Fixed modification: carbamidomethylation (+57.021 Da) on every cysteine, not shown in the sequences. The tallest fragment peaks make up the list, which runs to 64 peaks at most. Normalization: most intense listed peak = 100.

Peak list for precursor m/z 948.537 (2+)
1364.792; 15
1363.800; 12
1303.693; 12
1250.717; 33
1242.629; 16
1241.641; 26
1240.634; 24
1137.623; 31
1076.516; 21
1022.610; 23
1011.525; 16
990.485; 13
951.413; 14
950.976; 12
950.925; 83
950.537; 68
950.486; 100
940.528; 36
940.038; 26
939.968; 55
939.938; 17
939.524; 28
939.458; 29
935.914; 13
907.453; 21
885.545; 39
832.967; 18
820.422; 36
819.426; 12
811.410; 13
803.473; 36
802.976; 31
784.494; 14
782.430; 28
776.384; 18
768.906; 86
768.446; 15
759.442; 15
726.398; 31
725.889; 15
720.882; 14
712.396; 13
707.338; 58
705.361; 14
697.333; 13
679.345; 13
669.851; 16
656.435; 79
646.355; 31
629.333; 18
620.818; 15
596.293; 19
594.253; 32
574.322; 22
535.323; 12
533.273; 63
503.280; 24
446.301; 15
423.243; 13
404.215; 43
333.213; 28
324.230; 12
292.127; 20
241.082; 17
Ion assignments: 333.213 -> y3, 446.301 -> y4, 656.435 -> y6, 784.494 -> y7, 885.545 -> y8, 1022.610 -> y9, 1137.623 -> y10, 1250.717 -> y11, 1363.800 -> y12, 802.976 -> y14++, 292.127 -> b2, 533.273 -> b4, 646.355 -> b5, 759.442 -> b6, 1011.525 -> b8, 1240.634 -> b10, 620.818 -> b10++, 725.889 -> b12++, 782.430 -> b13++, 629.333 -> b5-NH3, 939.524 -> prec-H2O++, 940.038 -> prec-NH3++, 324.230 -> internal PLL, 803.473 -> y14++ isotope, 1241.641 -> b10 isotope, 1364.792 -> y12 isotope
Possible identities:
* YQLQIIDHTQPLLVSK 99%
Calculated monoisotopic mass: 1895.0516 Da
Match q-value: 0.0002
Measured neutral mass: 1895.059 Da
Residues the ladder does not order: Y1-Q2, L3-Q4, P11-L12, V14-K16

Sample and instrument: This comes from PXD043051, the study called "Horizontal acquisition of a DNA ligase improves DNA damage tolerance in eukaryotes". Origin (species): Adineta vaga. The protease used was trypsin. For these measurements the instrument was timsTOF Pro.